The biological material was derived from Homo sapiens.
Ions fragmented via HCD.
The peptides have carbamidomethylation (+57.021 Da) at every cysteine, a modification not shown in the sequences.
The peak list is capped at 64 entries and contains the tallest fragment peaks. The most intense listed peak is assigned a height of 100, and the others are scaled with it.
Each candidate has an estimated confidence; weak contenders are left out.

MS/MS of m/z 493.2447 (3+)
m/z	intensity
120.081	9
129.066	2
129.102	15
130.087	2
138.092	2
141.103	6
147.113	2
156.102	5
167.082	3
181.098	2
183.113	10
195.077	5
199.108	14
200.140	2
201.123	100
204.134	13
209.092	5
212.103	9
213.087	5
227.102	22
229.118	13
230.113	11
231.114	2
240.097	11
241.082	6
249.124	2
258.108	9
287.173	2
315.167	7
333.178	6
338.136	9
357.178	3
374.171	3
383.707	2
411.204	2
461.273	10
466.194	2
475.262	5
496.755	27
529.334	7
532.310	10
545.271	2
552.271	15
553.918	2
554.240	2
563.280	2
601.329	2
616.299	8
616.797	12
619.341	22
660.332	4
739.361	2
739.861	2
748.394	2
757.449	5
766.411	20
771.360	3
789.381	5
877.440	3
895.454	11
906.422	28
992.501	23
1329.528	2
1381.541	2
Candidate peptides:
  DLQEPEFSAKKEG - very high
Mass error: +1.8 ppm | Cleavages seen: 9 of 12 | Source protein: Histamine N-methyltransferase (HNMT, P50135) | Position in protein: 265-277 | Protein's organism: Homo sapiens | Neutral mass: 1476.712 Da | Residues whose order the peaks leave open: D1-L2, K11-G13
Peak labels:
| m/z | ion |
|---|---|
| 333.178 | y3 |
| 461.273 | y4 |
| 532.310 | y5 |
| 619.341 | y6 |
| 766.411 | y7 |
| 383.707 | y7^2 |
| 895.454 | y8 |
| 992.501 | y9 |
| 496.755 | y9^2 |
| 229.118 | b2 |
| 357.178 | b3 |
| 315.167 | y3-18 |
| 601.329 | y6-18 |
| 748.394 | y7-18 |
| 877.440 | y8-18 |
| 552.271 | y10-18^2 |
| 616.299 | y11-18^2 |
| 616.797 | y11-17^2 |
| 201.123 | a2 |
| 739.361 | precursor^2 |
| 199.108 | int EP-28 |
| 200.140 | int AK |
| 209.092 | int EP-18 |
| 227.102 | int EP |
| 230.113 | int QE-28 |
| 240.097 | int QE-18 |
| 258.108 | int QE |
| 287.173 | int SAK |
| 374.171 | int PEF |
| 660.332 | int PEFSAK |
| 120.081 | immonium F |
| 739.861 | precursor^2 13C |